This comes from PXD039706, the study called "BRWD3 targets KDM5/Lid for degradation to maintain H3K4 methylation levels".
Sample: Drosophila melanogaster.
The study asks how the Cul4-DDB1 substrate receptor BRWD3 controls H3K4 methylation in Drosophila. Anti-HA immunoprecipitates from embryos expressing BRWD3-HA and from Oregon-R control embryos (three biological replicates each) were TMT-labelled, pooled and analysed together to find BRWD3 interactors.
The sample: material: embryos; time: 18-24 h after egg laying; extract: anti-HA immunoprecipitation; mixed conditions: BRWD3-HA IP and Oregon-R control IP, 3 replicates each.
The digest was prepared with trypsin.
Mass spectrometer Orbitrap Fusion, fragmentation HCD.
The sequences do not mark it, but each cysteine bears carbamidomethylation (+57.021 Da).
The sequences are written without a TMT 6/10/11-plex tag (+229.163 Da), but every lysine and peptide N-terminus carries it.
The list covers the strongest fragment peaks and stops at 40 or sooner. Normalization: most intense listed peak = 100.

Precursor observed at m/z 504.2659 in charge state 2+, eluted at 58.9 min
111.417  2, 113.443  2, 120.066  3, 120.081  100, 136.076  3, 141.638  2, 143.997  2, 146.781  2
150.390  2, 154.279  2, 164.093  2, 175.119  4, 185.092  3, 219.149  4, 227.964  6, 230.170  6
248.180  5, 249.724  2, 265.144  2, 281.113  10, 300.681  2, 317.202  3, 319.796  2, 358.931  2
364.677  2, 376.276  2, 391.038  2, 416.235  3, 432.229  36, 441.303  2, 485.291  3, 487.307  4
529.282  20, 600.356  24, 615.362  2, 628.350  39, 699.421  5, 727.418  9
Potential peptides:
1) SDPVVFD: 90%
Monoisotopic mass: 1006.5174 Da
Precursor mass error: -0.2 ppm
Observed mass: 1006.517 Da
Specificity: one end was not made by the enzyme
Residues the ladder does not order: F6-D7
Ions assigned: immonium F (120.081), intact tag (230.170), y2 (281.113), b1 (317.202), b2 (432.229), b3 (529.282), a4 (600.356), b4 (628.350), a5 (699.421), b5 (727.418)